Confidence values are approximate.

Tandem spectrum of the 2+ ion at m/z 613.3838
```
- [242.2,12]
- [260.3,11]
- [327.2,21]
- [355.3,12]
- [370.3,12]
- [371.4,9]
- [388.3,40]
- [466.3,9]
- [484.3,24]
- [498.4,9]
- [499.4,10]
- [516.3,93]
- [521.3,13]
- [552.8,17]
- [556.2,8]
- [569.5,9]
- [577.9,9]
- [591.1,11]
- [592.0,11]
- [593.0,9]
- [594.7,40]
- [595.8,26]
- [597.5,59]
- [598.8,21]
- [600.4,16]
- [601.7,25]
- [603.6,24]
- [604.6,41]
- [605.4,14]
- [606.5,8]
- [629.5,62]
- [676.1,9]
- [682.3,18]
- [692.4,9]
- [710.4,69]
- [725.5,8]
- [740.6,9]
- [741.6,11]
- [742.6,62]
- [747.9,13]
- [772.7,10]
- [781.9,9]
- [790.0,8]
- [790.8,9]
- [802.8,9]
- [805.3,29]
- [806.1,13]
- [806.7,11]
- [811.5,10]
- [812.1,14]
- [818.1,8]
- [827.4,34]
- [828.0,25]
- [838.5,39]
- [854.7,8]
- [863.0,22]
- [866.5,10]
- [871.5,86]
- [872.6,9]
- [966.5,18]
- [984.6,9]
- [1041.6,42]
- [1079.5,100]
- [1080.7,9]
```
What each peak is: y2 (260.3) | y3 (388.3) | y4 (516.3) | y5 (629.5) | y6 (742.6) | y7 (871.5) | y8 (984.6) | y9 (1041.6) | y9(2+) (521.3) | y10(2+) (577.9) | b3 (242.2) | b4 (355.3) | b5 (484.3) | b6 (597.5) | b7 (710.4) | b8 (838.5) | b9 (966.5) | b10 (1079.5) | y3-H2O (370.3) | y4-H2O (498.4) | y4-NH3 (499.4) | y7-NH3 (854.7) | b5-H2O (466.3) | b7-H2O (692.4) | a4 (327.2) | p-H2O(2+) (604.6) | y7 13C (872.6) | b10 13C (1080.7)
Candidates:
* ALGLELLQQLK, probability 0.90
Mods: none
Molecular formula: C56H100N14O16
Precursor error: +7.2 ppm
Share of listed intensity explained: 63%
Bond coverage: 10 of 10
Precursor neutral mass: 1224.753 Da
Residues the ladder does not order: none

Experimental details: Species listed for the study: Bathymodiolus thermophilus and Bathymodiolus azoricus. Experimental condition: material: gill tissue. Enzyme: trypsin. Fragment m/z values are accurate only to about 0.5.